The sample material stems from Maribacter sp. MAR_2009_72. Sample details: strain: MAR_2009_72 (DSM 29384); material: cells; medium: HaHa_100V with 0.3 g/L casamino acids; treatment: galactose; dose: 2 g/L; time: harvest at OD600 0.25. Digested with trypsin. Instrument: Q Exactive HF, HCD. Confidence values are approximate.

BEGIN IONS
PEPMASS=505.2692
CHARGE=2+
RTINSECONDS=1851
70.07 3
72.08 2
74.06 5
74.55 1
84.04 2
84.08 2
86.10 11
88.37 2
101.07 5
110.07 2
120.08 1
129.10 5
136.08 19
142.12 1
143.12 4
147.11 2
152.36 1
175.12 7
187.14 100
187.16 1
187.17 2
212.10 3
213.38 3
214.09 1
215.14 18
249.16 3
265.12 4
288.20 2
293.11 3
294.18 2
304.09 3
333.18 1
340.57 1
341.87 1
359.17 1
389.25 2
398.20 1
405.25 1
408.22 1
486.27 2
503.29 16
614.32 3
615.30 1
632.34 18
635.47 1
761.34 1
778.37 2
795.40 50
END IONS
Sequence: TLYENTIR [high]
PTMs: none
Formula: C44H72N12O15
Theoretical neutral mass: 1008.5240 Da
Intensity explained: 82%
Bonds covered: 6 of 7
Measured neutral mass: 1008.524 Da
Order taken from the database: T1-L2
Annotation: 74.06 (a1) | 84.04 (imm E-18) | 86.10 (imm L/I) | 136.08 (imm Y) | 175.12 (y1) | 187.14 (a2) | 215.14 (b2) | 265.12 (internal YE-28) | 288.20 (y2) | 293.11 (internal YE) | 389.25 (y3) | 398.20 (y6^2) | 486.27 (y4-17) | 503.29 (y4) | 614.32 (y5-18) | 615.30 (y5-17) | 632.34 (y5) | 778.37 (y6-17) | 795.40 (y6)